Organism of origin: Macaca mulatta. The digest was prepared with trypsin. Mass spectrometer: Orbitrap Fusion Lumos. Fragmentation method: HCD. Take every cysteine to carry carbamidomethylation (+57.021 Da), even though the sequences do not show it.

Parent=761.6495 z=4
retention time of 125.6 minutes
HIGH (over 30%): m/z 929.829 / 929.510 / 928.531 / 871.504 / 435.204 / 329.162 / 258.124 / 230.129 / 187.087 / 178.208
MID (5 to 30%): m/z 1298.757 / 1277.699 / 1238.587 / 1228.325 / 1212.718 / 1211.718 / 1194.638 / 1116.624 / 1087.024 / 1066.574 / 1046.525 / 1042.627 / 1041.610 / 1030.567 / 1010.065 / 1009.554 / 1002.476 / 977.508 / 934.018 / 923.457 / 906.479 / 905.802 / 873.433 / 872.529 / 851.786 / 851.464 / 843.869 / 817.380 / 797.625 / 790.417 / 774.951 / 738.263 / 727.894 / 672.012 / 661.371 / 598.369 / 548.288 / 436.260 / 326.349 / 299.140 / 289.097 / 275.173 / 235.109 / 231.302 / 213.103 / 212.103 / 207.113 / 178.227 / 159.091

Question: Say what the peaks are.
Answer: 275.173: y2 | 435.204: y3 | 548.288: y4 | 661.371: y5 | 871.504: y7 | 436.260: y7++ | 928.531: y8 | 1041.610: y9 | 1211.718: y11 | 1298.757: y12 | 774.951: y14++ | 1009.554: y18++ | 1066.574: y19++ | 851.464: y23+++ | 905.802: y24+++ | 258.124: b2 | 329.162: b3 | 873.433: b15++ | 1087.024: b20++ | 230.129: a2 | 207.113: int AY-CO | 212.103: int NP | 235.109: int AY | 289.097: int CQ | 159.091: W immonium | 1212.718: y11 13C

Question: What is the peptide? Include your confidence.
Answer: AWAYYSAVNPEKDIHSGLIGPLLICQK, probability 0.99

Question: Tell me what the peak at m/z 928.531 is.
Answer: The peak at m/z 928.531 is assigned to y8, which represents the last 8 residues (GPLLICQK), charge 1+.

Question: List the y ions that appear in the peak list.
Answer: y2, y3, y4, y5, y7, y8, y9, y11, y12, y14, y18, y19, y23 and y24.

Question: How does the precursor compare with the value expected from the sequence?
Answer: Using the theoretical m/z of 761.6482, one obtains an error of +1.7 ppm.